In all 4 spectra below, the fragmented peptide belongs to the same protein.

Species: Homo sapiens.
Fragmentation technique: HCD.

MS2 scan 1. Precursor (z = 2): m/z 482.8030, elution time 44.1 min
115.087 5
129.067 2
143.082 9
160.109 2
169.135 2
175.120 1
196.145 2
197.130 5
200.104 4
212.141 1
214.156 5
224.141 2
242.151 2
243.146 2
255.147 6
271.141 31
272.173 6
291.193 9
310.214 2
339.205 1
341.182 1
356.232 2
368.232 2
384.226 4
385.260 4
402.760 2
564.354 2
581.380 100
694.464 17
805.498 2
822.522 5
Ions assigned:
ion	m/z
y(1)	175.120
y(2)	272.173
y(3)	385.260
y(5)	581.380
y(5)^2+	291.193
y(6)	694.464
y(7)	822.522
b(2)	143.082
b(3)	271.141
b(4)	384.226
y(2)-17	255.147
y(3)-17	368.232
y(5)-17	564.354
y(7)-17	805.498
a(2)	115.087
a(3)	243.146
a(4)	356.232
int. PV-28	169.135
int. PV	197.130
int. AQ	200.104
int. QL-28	214.156
int. QL	242.151
int. LPV	310.214
int. QLP	339.205
Plausible peptides: {"AAQLPVLPR": 0.99}

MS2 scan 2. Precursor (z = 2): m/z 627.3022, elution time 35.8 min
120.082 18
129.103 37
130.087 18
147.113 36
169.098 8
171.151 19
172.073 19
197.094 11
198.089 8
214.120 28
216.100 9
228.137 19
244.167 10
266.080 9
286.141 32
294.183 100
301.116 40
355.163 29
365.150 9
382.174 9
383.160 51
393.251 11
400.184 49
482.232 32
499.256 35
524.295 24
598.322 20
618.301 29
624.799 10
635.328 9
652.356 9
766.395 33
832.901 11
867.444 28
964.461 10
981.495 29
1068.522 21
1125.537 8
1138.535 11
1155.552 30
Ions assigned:
ion	m/z
y(1)	147.113
y(2)	294.183
y(3)	393.251
y(4)	524.295
y(5)	652.356
y(6)	766.395
y(7)	867.444
y(8)	981.495
y(10)	1125.537
b(2)	216.100
y(1)-18	129.103
y(1)-17	130.087
y(5)-17	635.328
y(8)-17	964.461
b(2)-18	198.089
prec-18^2+	618.301
int. GN	172.073
F immonium	120.082
Plausible peptides: {"QSGNTNQMVFK": 0.99}

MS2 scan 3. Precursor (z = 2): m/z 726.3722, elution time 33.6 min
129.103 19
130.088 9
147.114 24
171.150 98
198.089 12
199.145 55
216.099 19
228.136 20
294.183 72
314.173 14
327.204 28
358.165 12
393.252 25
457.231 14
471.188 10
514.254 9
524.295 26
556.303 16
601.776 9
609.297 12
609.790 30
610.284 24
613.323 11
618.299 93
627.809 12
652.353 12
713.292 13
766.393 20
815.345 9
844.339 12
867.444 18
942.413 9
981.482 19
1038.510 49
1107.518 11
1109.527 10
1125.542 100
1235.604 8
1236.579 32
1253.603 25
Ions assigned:
ion	m/z
y(1)	147.114
y(2)	294.183
y(3)	393.252
y(4)	524.295
y(5)	652.353
y(6)	766.393
y(7)	867.444
y(8)	981.482
y(9)	1038.510
y(10)	1125.542
y(11)	1253.603
b(2)	199.145
b(3)	327.204
y(1)-18	129.103
y(1)-17	130.088
y(11)-17	1236.579
y(11)-18^2+	618.299
a(2)	171.150
int. QS-18	198.089
int. QS	216.099
int. VQ	228.136
Plausible peptides: {"VVQSGNTNQMVFK": 0.99}

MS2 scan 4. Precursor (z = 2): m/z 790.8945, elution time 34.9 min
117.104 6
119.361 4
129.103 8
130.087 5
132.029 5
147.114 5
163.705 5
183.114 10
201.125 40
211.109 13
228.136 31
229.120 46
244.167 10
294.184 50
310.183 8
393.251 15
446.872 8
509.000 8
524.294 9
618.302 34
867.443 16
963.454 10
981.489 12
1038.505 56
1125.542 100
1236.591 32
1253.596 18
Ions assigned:
ion	m/z
y(1)	147.114
y(2)	294.184
y(3)	393.251
y(4)	524.294
y(7)	867.443
y(8)	981.489
y(9)	1038.505
y(10)	1125.542
y(11)	1253.596
b(2)	229.120
y(1)-18	129.103
y(1)-17	130.087
y(11)-17	1236.591
y(11)-18^2+	618.302
b(2)-18	211.109
b(3)-18	310.183
a(2)	201.125
int. VQ	228.136
Plausible peptides: {"EVVQSGNTNQMVFK": 0.99}

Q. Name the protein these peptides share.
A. Oxaloacetate tautomerase FAHD2A, mitochondrial (FAHD2A, Q96GK7).

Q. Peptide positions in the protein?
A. AAQLPVLPR (85-93), EVVQSGNTNQMVFK (242-255), VVQSGNTNQMVFK (243-255), QSGNTNQMVFK (245-255).

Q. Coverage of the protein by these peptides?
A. 7% of the sequence (23 out of 314 residues).